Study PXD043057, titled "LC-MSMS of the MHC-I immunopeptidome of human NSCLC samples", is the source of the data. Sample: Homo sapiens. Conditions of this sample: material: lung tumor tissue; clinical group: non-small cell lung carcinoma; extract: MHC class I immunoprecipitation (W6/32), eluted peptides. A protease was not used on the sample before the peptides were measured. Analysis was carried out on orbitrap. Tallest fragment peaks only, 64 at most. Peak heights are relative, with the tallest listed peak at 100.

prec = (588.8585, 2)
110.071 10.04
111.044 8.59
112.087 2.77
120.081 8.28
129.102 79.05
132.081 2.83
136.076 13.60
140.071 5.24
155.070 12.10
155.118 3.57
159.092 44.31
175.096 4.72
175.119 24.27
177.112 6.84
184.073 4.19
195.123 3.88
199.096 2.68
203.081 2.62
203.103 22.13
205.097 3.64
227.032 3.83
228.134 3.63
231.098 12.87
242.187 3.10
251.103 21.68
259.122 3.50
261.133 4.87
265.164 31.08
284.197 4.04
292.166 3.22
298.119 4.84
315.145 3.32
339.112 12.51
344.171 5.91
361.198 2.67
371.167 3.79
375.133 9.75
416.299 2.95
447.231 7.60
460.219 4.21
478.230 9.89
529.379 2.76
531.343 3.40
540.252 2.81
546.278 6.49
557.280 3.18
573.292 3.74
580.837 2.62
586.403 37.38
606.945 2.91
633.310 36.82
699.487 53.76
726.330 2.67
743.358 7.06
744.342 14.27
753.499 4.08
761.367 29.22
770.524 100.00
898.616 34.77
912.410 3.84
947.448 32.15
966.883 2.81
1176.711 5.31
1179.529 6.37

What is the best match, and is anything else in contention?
{"DYKALGILKR": "99%"}

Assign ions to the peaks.
175.119 (y1), 416.299 (y3), 529.379 (y4), 586.403 (y5), 699.487 (y6), 770.524 (y7), 898.616 (y8), 531.343 (y9^2), 478.230 (b4), 753.499 (y7-NH3), 460.219 (b4-H2O), 251.103 (a2), 1176.711 (precursor), 284.197 (int(LGI)), 112.087 (R-NH3 immonium), 136.076 (Y immonium)
Another precursor seems to contribute: TEWQSGQRW/2 at m/z 589.27, with 205.097 (y1), 231.098 (b2), 361.198 (y2), 546.278 (y4), 633.310 (y5), 761.367 (y6), 947.448 (y7)